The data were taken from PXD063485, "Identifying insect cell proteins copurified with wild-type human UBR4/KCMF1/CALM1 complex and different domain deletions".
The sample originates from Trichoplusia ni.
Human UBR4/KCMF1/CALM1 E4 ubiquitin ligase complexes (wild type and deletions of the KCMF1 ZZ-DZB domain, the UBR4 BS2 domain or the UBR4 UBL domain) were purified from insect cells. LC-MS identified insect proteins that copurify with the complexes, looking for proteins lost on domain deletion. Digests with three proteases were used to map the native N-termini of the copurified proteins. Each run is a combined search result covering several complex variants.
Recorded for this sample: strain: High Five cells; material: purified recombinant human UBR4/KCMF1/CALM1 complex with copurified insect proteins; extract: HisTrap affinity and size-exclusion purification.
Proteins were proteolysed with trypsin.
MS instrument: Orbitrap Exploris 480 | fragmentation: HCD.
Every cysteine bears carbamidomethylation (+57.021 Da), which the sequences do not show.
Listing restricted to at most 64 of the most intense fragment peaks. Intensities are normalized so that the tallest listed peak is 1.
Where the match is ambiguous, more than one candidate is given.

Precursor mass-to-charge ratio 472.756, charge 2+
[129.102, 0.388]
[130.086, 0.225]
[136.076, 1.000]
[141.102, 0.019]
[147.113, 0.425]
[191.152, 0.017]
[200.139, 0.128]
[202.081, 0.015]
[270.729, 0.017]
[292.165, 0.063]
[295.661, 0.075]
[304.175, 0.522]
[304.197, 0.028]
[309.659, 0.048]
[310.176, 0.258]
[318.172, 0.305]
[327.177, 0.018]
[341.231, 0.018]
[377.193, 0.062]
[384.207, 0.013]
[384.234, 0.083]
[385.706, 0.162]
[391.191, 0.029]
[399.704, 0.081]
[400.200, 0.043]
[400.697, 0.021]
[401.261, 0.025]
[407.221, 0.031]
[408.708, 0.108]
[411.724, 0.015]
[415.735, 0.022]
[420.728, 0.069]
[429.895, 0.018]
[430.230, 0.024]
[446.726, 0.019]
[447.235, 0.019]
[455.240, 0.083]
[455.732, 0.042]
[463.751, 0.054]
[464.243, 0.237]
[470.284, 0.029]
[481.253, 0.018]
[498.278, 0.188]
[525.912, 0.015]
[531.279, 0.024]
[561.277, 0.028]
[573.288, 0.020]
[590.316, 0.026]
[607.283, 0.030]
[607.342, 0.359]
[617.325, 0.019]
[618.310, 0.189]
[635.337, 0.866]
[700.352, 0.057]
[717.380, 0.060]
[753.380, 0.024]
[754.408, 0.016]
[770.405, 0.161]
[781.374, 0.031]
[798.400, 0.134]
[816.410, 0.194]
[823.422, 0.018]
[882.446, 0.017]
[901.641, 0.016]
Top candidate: NLRNHYK [99%]
Modified residues: none | Bond coverage: 6 of 6 | Protein: Large ribosomal subunit protein uL29 (LOC113501556, A0A7E5WEG5) | Species: Trichoplusia ni | Neutral mass: 943.497 Da | Specificity: one end was not made by the enzyme
Peak assignments: 136.076 [imm. Y], 635.337 [b5], 147.113 [y1], 129.102 [y1-H2O], 607.342 [a5], 318.172 [b5++], 310.176 [y2], 464.243 [precursor-NH3++], 130.086 [y1-NH3], 618.310 [b5-NH3], 498.278 [b4], 770.405 [a6], 798.400 [b6], 200.139 [a2], 384.234 [b3], 399.704 [b6++], 292.165 [y2-H2O], 717.380 [y5], 700.352 [y5-NH3], 463.751 [precursor-H2O++], 309.659 [b5-NH3++], 781.374 [b6-NH3], 407.221 [y6-NH3++], 391.191 [b6-NH3++], 470.284 [a4], 561.277 [y4], 415.735 [y6++], 447.235 [y3], 617.325 [b5-H2O], 481.253 [b4-NH3]